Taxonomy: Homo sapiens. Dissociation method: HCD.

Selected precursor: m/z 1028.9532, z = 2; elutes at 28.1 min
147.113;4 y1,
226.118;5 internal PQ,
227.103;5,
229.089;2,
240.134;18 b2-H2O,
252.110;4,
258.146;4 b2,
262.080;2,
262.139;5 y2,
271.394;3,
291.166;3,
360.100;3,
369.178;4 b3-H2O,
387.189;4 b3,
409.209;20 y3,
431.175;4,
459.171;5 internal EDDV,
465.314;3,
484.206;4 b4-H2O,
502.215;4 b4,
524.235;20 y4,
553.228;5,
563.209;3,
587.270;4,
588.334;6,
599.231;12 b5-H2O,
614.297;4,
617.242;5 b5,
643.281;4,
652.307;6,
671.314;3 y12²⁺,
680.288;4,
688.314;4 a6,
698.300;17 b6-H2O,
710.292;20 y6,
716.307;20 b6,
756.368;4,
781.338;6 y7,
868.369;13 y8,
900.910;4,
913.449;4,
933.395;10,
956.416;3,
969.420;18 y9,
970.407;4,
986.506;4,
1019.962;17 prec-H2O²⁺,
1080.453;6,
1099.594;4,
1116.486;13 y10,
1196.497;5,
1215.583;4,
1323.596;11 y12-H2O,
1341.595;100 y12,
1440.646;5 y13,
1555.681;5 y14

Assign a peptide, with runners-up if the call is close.
EKEDDVPQFTSAGEN[+0.9840]FDK
How sure: near certain

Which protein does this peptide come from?
Cytosol aminopeptidase (LAP3, P28838), residues 44 to 61.